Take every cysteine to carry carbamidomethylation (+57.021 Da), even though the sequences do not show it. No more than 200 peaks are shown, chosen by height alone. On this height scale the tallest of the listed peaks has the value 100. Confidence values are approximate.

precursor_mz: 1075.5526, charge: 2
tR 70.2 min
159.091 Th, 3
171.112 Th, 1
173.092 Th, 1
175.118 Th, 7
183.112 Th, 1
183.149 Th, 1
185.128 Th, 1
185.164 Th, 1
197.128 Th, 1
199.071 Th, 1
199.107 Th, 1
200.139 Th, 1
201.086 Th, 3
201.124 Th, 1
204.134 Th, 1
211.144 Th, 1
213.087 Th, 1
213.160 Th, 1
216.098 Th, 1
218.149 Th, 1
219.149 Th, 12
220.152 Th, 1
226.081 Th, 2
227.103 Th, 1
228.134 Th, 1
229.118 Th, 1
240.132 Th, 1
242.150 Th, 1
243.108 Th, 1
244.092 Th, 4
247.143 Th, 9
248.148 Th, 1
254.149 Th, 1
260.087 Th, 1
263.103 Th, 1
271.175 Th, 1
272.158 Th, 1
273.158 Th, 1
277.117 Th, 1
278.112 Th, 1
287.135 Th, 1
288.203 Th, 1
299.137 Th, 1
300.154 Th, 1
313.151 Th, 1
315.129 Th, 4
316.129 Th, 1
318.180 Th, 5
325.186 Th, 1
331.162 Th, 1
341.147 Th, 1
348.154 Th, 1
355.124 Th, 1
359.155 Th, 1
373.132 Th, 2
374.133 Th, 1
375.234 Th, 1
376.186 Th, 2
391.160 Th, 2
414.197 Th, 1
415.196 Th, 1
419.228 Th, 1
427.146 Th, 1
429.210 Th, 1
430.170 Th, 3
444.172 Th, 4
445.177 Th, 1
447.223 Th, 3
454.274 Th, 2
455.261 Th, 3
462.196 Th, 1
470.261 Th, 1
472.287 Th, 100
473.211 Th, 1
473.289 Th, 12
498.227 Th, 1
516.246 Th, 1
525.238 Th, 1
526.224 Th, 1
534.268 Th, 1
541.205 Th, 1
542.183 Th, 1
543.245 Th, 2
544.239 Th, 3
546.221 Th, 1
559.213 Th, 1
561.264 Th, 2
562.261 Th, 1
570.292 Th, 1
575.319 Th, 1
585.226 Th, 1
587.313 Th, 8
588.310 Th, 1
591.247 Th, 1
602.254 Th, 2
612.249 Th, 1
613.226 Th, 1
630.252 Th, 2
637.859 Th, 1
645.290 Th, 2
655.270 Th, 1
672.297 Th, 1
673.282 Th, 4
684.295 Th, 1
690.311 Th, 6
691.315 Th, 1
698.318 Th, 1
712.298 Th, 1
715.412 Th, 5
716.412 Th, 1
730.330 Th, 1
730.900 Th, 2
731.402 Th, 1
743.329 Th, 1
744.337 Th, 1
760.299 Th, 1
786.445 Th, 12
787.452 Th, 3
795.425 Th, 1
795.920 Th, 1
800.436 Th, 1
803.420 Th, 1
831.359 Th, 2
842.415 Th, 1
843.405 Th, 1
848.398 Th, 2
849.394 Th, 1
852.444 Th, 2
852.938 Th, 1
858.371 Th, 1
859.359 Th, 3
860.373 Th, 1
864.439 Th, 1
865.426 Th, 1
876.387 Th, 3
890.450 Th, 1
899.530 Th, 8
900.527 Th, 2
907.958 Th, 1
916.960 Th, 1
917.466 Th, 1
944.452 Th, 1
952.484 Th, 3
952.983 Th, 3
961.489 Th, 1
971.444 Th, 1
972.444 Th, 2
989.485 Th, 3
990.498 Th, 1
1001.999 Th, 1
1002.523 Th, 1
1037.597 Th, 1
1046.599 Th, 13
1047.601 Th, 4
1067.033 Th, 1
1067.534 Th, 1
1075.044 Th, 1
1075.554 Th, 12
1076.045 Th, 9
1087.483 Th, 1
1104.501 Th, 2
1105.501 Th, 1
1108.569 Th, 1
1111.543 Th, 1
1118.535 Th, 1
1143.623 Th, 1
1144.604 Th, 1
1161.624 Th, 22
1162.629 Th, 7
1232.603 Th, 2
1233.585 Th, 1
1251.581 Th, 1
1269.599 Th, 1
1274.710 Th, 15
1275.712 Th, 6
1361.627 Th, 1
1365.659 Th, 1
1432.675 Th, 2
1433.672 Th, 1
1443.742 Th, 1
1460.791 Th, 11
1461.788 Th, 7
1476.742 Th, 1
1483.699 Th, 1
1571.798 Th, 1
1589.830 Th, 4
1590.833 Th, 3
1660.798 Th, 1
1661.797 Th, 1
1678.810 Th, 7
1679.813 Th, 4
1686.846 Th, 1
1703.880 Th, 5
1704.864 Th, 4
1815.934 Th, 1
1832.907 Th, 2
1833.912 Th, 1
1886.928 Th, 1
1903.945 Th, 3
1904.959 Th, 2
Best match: FVAENEWIDFLAKDPSIR
Confidence in the match: 99%
Modified residues: none | Formula: C100H148N24O29 | Monoisotopic mass: 2149.0844 Da | Cleavages seen: 16 of 17 | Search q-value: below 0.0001 | Residues whose order the peaks leave open: F1-V2
Fragment assignments:
175.12: y1+
288.20: y2+
375.23: y3+
472.29: y4+
587.31: y5+
715.41: y6+
786.45: y7+
899.53: y8+
1046.60: y9+
1161.62: y10+
1274.71: y11+
637.86: y11++
1460.79: y12+
730.90: y12++
1589.83: y13+
795.43: y13++
1703.88: y14+
852.44: y14++
1832.91: y15+
916.96: y15++
1903.95: y16+
952.48: y16++
247.14: b2+
318.18: b3+
447.22: b4+
561.26: b5+
690.31: b6+
876.39: b7+
1104.50: b9+
1678.81: b14+
271.18: y2-NH3+
454.27: y4-H2O+
455.26: y4-NH3+
570.29: y5-NH3+
1143.62: y10-H2O+
1144.60: y10-NH3+
1686.85: y14-NH3+
907.96: y15-H2O++
1886.93: y16-NH3+
429.21: b4-H2O+
544.24: b5-NH3+
672.30: b6-H2O+
673.28: b6-NH3+
858.37: b7-H2O+
859.36: b7-NH3+
972.44: b8-NH3+
1087.48: b9-NH3+
1660.80: b14-H2O+
219.15: a2+
419.23: a4+
848.40: a7+
1067.03: parent-NH3++
1075.55: parent++
171.11: int(VA)
173.09: int(AE-CO)
183.11: int(SI-H2O)
185.13: int(LA)
200.14: int(AK)
201.09: int(AE)
201.12: int(SI)
213.09: int(DP)
216.10: int(EN-CO)
226.08: int(EN-H2O)
229.12: int(ID)
244.09: int(EN)
263.10: int(DF)
300.15: int(VAE)
315.13: int(AEN)
316.13: int(EW)
355.12: int(ENE-H2O)
373.13: int(ENE)
376.19: int(IDF)
414.20: int(VAEN)
415.20: int(WID)
430.17: int(NEW)
444.17: int(AENE)
559.21: int(ENEW)
562.26: int(WIDF)
159.09: imm. W
220.15: a2+ isotope
248.15: b2+ isotope
374.13: int(ENE) isotope
445.18: int(AENE) isotope
473.29: y4+ isotope
691.32: b6+ isotope
716.41: y6+ isotope
731.40: y12++ isotope
787.45: y7+ isotope
795.92: y13++ isotope
849.39: a7+ isotope
852.94: y14++ isotope
900.53: y8+ isotope
917.47: y15++ isotope
952.98: y16++ isotope
1047.60: y9+ isotope
1067.53: parent-NH3++ isotope
1105.50: b9+ isotope
1162.63: y10+ isotope
1275.71: y11+ isotope
1461.79: y12+ isotope
1590.83: y13+ isotope
1661.80: b14-H2O+ isotope
1679.81: b14+ isotope
1833.91: y15+ isotope
1904.96: y16+ isotope

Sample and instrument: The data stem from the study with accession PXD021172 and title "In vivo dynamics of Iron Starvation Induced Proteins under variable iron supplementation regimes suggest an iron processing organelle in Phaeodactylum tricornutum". Species: Phaeodactylum tricornutum. Experimental condition: material: cells. The proteins had been digested by trypsin. Instrument of acquisition: Q Exactive Plus.